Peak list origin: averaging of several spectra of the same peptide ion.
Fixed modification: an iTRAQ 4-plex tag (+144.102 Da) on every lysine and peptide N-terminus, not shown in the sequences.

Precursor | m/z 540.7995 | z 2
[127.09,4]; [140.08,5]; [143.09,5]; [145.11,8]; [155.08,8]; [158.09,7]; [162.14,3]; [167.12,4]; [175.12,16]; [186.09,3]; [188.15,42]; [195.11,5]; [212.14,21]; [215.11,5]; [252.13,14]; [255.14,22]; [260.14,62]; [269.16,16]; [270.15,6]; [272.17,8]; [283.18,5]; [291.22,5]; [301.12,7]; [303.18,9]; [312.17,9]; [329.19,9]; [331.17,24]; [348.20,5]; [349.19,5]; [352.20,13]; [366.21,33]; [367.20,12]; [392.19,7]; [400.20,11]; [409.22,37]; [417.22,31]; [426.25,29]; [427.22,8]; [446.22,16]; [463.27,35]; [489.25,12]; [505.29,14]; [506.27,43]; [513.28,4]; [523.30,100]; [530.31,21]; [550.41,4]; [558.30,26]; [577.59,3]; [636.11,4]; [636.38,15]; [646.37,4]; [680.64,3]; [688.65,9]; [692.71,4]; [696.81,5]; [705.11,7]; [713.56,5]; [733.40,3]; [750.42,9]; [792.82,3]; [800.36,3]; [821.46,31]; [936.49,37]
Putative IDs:
* DANIPPGPR (almost certain)
Chemical formula: C44[13C]3H77N14[15N]O14 | Calculated mass: 1079.5845 Da | Matched intensity: 60% | Order taken from the database: none
Annotation: 175.12 y1; 272.17 y2; 329.19 y3; 426.25 y4; 523.30 y5; 636.38 y6; 750.42 y7; 821.46 y8; 260.14 b1; 331.17 b2; 558.30 b4; 158.09 y1-17; 255.14 y2-17; 312.17 y3-17; 409.22 y4-17; 506.27 y5-17; 733.40 y7-17; 303.18 a2; 417.22 a3; 530.31 a4; 127.09 int(PG-28); 155.08 int(PG); 167.12 int(PP-28); 186.09 int(AN); 195.11 int(PP); 252.13 int(PPG); 349.19 int(PPGP); 145.11 intact tag

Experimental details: The origin of the sample is Arabidopsis thaliana. These are HCD spectra.